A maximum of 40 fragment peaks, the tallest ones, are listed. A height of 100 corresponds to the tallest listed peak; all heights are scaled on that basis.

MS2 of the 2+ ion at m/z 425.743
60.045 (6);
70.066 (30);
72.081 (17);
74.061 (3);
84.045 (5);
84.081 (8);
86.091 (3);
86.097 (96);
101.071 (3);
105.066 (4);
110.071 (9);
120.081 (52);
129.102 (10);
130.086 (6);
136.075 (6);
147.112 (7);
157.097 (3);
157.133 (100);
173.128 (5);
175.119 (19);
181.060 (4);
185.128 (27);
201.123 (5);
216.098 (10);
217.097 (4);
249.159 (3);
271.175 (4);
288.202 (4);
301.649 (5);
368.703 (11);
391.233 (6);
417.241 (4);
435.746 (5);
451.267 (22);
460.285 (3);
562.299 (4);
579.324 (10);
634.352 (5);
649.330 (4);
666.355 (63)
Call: ALSQYLR, 99%
Modifications: none; Matched intensity: 66%; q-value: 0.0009; Protein match: Peroxisomal membrane protein 2 (PXMP2, Q2KIY1)
Annotated peaks:
175.119: y1 +R
288.202: y2 +L
451.267: y3 +Y
579.324: y4 +Q
666.355: y5 +S
185.128: b2 +AL
271.175: y2-NH3
562.299: y4-NH3
649.330: y5-NH3
157.133: a2
173.128: LS-CO internal
201.123: LS internal
216.098: SQ internal
60.045: immonium S
84.045: immonium Q-NH3
86.097: immonium L/I
101.071: immonium Q
136.075: immonium Y

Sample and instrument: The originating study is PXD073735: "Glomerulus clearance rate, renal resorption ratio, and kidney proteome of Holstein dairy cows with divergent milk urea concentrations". The sample comes from Bos taurus. Sample details: strain: German Holstein; material: kidney cortex and medulla; medium: total mixed ration, 15% crude protein. The enzyme used for digestion was trypsin. The experiment used Q Exactive HF as its mass spectrometer.